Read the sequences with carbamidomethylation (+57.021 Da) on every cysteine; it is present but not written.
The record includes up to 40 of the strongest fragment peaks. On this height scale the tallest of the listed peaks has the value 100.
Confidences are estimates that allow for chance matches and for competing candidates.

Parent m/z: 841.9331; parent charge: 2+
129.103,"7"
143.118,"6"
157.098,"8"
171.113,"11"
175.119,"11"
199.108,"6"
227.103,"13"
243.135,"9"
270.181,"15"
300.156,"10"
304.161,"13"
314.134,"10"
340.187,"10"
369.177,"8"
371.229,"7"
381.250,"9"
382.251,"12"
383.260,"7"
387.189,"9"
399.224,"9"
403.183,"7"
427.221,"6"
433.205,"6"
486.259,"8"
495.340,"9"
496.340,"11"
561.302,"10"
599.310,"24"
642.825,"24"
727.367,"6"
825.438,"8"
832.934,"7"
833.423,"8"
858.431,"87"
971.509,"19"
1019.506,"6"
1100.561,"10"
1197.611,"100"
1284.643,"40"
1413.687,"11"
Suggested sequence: VGLESPELPAEKEER
Certainty: near certain, 99%
Other possibilities: none
Mods: none
Error: -0.4 ppm
Explained intensity: 89%
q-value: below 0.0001
Source protein: Carbamoyl phosphate synthase large chain (carB, Q1D6Y8)
Position in protein: 406-420
Species: Myxococcus xanthus
Annotation:
129.10	a2
143.12	int(GL-CO)
157.10	b2
171.11	int(GL)
175.12	y1
199.11	int(PE-CO)
227.10	int(PE)
243.14	int(LE)
270.18	b3
300.16	int(GLE)
304.16	y2
314.13	int(ESP)
340.19	int(PEL)
369.18	int(EKE-H2O)
371.23	a4
387.19	int(EKE)
399.22	b4
427.22	int(LESP)
433.21	y3
486.26	b5
561.30	y4
599.31	y10²⁺
642.83	y11²⁺
825.44	b8
832.93	parent-H2O²⁺
833.42	parent-NH3²⁺
858.43	y7
971.51	y8
1100.56	y9
1197.61	y10
1284.64	y11
1413.69	y12

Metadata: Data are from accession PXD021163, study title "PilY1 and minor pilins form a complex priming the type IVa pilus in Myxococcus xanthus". The sample was sourced from Myxococcus xanthus DK 1622. Protease used: trypsin. Tandem mass spectra were obtained on Q Exactive.